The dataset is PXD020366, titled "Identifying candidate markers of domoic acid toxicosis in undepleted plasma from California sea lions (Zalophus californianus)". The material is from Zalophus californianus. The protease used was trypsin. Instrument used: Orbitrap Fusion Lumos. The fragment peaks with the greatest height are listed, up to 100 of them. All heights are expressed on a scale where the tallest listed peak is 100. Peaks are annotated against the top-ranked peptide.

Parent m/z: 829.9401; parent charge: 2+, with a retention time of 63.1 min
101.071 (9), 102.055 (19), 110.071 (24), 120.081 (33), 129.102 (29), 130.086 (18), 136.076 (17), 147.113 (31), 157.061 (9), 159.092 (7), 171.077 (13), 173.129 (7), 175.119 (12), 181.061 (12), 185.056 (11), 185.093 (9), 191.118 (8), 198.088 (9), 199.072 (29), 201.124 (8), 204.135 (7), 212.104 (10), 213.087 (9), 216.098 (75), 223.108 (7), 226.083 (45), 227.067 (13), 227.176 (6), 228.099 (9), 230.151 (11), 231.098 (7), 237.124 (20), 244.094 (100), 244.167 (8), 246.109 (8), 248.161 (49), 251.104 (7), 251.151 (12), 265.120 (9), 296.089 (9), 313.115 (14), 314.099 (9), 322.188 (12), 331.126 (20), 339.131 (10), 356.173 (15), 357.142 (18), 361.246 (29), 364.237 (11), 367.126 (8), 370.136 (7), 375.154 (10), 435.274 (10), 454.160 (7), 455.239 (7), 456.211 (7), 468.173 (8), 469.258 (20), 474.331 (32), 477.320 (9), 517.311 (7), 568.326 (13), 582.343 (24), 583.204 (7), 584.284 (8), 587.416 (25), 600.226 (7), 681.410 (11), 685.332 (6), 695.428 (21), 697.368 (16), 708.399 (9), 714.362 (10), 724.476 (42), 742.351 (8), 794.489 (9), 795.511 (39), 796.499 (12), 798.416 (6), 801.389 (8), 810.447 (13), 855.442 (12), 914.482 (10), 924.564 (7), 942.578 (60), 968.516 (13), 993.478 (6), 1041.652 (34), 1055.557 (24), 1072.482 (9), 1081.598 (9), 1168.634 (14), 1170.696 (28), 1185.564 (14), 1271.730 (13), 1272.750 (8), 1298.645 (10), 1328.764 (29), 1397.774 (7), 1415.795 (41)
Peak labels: y1 +K 147.113; y2 +T 248.161; y3 +L 361.246; y4 +L 474.331; y5 +L 587.416; y6 +H 724.476; y7 +A 795.511; y8 +F 942.578; y9 +V 1041.652; y10 +E 1170.696; y11 +T 1271.730; y12 +G 1328.764; y13 +S 1415.795; y13²⁺ 708.399; b2 +NE 244.094; b3 +S 331.126; b10 1072.482; b11 +L 1185.564; b12 +L 1298.645; y1-H2O 129.102; y1-NH3 130.086; y2-H2O 230.151; y8-H2O 924.564; y13-H2O 1397.774; b2-H2O 226.083; b2-NH3 227.067; b3-H2O 313.115; b3-NH3 314.099; b4-H2O 370.136; b6-H2O 600.226; b11-H2O²⁺ 584.284; b13-H2O²⁺ 697.368; a2 216.098; int(TE-H2O) 213.087; int(LL) 227.176; int(SGT-H2O) 228.099; int(TE) 231.098; int(SGT) 246.109; int(HL) 251.151; int(AHL) 322.188; int(FAH) 356.173; int(HLL) 364.237; int(ESGT) 375.154; int(AHLL) 435.274; int(VFAH) 455.239; int(FAHL) 469.258; int(HLLL) 477.320; immonium E 102.055; immonium H 110.071; immonium F 120.081
Proposed peptide: NESGTEVFAHLLLTK 0.99
Mods: none
Calculated monoisotopic mass: 1657.8675 Da
Error: -1.1 ppm
Intensity explained: 67%
Bond coverage: 13 of 14
From protein: Alpha-1-acid glycoprotein (ORM1, A0A6J2EPK7)
Position in protein: 110-124
Organism: Zalophus californianus
Order not fixed by the main ion series: N1-E2